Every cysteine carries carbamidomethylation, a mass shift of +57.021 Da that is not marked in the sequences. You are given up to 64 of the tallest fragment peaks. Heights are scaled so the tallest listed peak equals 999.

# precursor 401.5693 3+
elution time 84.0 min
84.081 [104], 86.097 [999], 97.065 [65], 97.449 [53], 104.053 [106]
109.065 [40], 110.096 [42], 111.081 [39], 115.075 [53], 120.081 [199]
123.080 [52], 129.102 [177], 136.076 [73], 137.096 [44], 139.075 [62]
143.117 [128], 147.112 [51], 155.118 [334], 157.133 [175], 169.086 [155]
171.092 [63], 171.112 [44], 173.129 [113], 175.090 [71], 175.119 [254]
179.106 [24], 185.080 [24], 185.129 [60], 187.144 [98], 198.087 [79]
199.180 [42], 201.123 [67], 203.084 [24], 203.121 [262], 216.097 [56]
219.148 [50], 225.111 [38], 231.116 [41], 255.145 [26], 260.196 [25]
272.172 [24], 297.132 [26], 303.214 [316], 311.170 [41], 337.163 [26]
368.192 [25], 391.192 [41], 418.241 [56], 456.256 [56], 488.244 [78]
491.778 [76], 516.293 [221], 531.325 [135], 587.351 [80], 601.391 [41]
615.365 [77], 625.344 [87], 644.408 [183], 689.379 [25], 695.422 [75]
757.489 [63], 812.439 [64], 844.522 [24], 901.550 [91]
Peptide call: VMAGSLLLDKR [confident, 99%]
Chemical formula: C52H95N15O15S
Precursor mass error: +0.7 ppm
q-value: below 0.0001
Protein: Cytoplasmic FMR1-interacting protein 1 (Cyfip1, Q7TMB8)
Protein's organism: Mus musculus
Measured neutral mass: 1201.686 Da
Order not shown by the fragments: V1-M2
Assignments:
84.081 [104] (K-NH3 immonium), 86.097 [999] (L/I immonium), 97.065 [65] (?), 97.449 [53] (?), 104.053 [106] (M immonium)
109.065 [40] (?), 110.096 [42] (?), 111.081 [39] (?), 115.075 [53] (?), 120.081 [199] (?)
123.080 [52] (?), 129.102 [177] (?), 136.076 [73] (?), 137.096 [44] (?), 139.075 [62] (?)
143.117 [128] (?), 147.112 [51] (?), 155.118 [334] (?), 157.133 [175] (?), 169.086 [155] (?)
171.092 [63] (?), 171.112 [44] (?), 173.129 [113] (?), 175.090 [71] (?), 175.119 [254] (y(1))
179.106 [24] (?), 185.080 [24] (?), 185.129 [60] (?), 187.144 [98] (?), 198.087 [79] (internal-AGS-H2O)
199.180 [42] (?), 201.123 [67] (?), 203.084 [24] (?), 203.121 [262] (a(2)), 216.097 [56] (internal-AGS)
219.148 [50] (?), 225.111 [38] (?), 231.116 [41] (b(2)), 255.145 [26] (?), 260.196 [25] (?)
272.172 [24] (?), 297.132 [26] (?), 303.214 [316] (y(2)), 311.170 [41] (?), 337.163 [26] (?)
368.192 [25] (?), 391.192 [41] (?), 418.241 [56] (y(3)), 456.256 [56] (?), 488.244 [78] (?)
491.778 [76] (?), 516.293 [221] (?), 531.325 [135] (y(4)), 587.351 [80] (?), 601.391 [41] (?)
615.365 [77] (?), 625.344 [87] (?), 644.408 [183] (y(5)), 689.379 [25] (?), 695.422 [75] (?)
757.489 [63] (y(6)), 812.439 [64] (?), 844.522 [24] (y(7)), 901.550 [91] (y(8))

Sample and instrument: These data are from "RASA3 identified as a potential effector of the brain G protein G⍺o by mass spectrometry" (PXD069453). The sample is from Mus musculus. The sample: material: whole brain lysate immunoprecipitate; treatment: control IgG IP; extract: gel plug in-gel tryptic digest. Protease used: trypsin. Source instrument: Q Exactive Plus.